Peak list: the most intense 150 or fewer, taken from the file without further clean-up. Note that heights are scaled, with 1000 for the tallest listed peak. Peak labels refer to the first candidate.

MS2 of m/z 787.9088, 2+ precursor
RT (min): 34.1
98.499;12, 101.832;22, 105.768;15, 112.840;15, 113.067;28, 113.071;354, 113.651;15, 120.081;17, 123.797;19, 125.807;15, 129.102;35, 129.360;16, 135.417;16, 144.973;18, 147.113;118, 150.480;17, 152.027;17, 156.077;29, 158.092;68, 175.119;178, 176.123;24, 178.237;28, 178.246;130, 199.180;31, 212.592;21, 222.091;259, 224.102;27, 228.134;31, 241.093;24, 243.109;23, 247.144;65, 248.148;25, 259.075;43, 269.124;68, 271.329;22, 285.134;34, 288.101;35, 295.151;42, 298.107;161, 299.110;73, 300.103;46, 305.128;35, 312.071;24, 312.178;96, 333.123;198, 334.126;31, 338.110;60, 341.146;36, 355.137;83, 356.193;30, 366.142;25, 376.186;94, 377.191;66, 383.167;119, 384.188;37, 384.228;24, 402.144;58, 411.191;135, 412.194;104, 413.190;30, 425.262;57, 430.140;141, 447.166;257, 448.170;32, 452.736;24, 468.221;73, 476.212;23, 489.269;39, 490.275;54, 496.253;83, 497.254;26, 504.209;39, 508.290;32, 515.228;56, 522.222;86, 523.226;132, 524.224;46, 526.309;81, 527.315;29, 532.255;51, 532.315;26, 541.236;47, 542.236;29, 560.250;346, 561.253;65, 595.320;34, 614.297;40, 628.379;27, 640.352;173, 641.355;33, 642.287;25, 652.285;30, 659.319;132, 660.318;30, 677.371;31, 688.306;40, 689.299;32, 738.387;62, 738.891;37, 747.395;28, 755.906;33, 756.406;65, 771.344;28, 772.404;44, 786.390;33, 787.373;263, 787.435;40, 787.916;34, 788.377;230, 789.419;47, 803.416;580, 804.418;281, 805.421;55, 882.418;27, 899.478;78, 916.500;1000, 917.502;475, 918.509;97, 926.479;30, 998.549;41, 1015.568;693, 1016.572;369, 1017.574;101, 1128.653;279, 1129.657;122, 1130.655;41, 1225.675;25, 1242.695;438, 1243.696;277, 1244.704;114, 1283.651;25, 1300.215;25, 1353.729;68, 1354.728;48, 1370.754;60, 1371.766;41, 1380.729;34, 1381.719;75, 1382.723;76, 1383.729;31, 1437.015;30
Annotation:
175.119 → y1 +R
312.178 → y2 +H
425.262 → y3 +L
526.309 → y4 +T
640.352 → y5 +N
803.416 → y6 +Y
916.500 → y7 +I
1015.568 → y8 +V
508.290 → y8^2
1128.653 → y9 +L
1242.695 → y10 +N
1370.754 → y11 +Q
333.123 → b2 +[Carbamidomethyl]-M[Oxidation]Q
447.166 → b3 +N
560.250 → b4 +L
659.319 → b5 +V
772.404 → b6 +I
158.092 → y1-17
295.151 → y2-17
899.478 → y7-17
998.549 → y8-17
1225.675 → y10-17
1353.729 → y11-17
677.371 → y11-17^2
269.124 → b2-64
383.167 → b3-64
430.140 → b3-17
496.253 → b4-64
595.320 → b5-64
642.287 → b5-17
305.128 → a2
532.255 → a4
755.906 → precursor-64^2
228.134 → int NL
243.109 → int QN
356.193 → int QNL
176.123 → y1 M+1
334.126 → b2 M+1
448.170 → b3 M+1
497.254 → b4-64 M+1
527.315 → y4 M+1
561.253 → b4 M+1
641.355 → y5 M+1
660.318 → b5 M+1
804.418 → y6 M+1
805.421 → y6 M+2
917.502 → y7 M+1
918.509 → y7 M+2
1016.572 → y8 M+1
1017.574 → y8 M+2
1129.657 → y9 M+1
1130.655 → y9 M+2
1243.696 → y10 M+1
1244.704 → y10 M+2
1354.728 → y11-17 M+1
1371.766 → y11 M+1
Hits:
- [Carbamidomethyl]-M[Oxidation]QNLVIYNTLHR (90%)
Modifications: carbamidomethylation on the N-terminus and oxidation on M1
Molecular formula: C68H111N21O20S
Intensity explained: 63%
From protein: Cysteine--tRNA ligase (cysS, A0A2D3LIE1)
Location: 1-12
Protein's organism: Prevotella intermedia
Neutral mass: 1573.803 Da

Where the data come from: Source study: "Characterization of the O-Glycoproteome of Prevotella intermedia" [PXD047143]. Biological source: Prevotella intermedia ATCC 25611 = DSM 20706. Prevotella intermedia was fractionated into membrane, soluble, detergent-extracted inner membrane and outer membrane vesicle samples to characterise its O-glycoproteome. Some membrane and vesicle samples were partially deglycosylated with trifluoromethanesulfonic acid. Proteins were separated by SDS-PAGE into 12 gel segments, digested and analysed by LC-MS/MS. Digested with trypsin. Fragmentation: HCD; instrument: Orbitrap Fusion Lumos.